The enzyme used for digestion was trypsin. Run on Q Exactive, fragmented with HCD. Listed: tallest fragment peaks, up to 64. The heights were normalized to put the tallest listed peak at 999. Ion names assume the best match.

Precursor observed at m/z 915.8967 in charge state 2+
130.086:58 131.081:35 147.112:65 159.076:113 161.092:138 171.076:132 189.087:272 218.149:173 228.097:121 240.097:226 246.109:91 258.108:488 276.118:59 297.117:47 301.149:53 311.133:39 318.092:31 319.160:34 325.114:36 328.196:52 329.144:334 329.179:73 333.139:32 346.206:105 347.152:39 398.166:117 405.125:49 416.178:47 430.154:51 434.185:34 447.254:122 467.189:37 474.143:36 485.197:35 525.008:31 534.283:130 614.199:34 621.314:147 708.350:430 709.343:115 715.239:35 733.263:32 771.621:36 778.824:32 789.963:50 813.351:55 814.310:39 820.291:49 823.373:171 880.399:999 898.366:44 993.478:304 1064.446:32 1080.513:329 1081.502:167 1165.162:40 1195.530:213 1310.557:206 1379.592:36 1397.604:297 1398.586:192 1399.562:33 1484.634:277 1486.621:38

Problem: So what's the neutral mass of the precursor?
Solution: A neutral mass of 1829.779 Da follows from (m/z − 1.00728) × 2.

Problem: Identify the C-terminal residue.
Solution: K, that is, lysine.

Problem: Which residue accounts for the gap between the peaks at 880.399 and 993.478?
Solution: The residue mass of leucine or isoleucine (L/I) is 113.084, which matches the gap of 113.079.

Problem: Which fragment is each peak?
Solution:
m/z 147.112: y1
m/z 218.149: y2
m/z 346.206: y3
m/z 447.254: y4
m/z 534.283: y5
m/z 621.314: y6
m/z 708.350: y7
m/z 823.373: y8
m/z 880.399: y9
m/z 993.478: y10
m/z 1080.513: y11
m/z 1195.530: y12
m/z 1310.557: y13
m/z 1397.604: y14
m/z 1484.634: y15
m/z 189.087: b2
m/z 276.118: b3
m/z 347.152: b4
m/z 434.185: b5
m/z 130.086: y1-NH3
m/z 328.196: y3-H2O
m/z 329.179: y3-NH3
m/z 1379.592: y14-H2O
m/z 813.351: y17-NH3²⁺
m/z 171.076: b2-H2O
m/z 258.108: b3-H2O
m/z 329.144: b4-H2O
m/z 416.178: b5-H2O
m/z 733.263: b8-H2O
m/z 820.291: b9-H2O
m/z 161.092: a2
m/z 319.160: a4
m/z 131.081: int(SA-CO)
m/z 159.076: int(SA)
m/z 228.097: int(SSA-H2O)
m/z 246.109: int(SSA)
m/z 301.149: int(TQA)
m/z 318.092: int(SDD)
m/z 333.139: int(SSAS)
m/z 405.125: int(SSDD)

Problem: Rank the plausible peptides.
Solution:
1. TSSASSDDSLGDSSSTQAK	99%

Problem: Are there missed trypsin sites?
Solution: No site was missed.

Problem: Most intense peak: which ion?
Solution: The ion observed at m/z 880.399 is y9. It represents the last 9 residues (GDSSSTQAK), charge 1+.

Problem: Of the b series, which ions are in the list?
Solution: b2, b3, b4 and b5.

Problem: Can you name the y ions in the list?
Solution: y1, y2, y3, y4, y5, y6, y7, y8, y9, y10, y11, y12, y13, y14 and y15.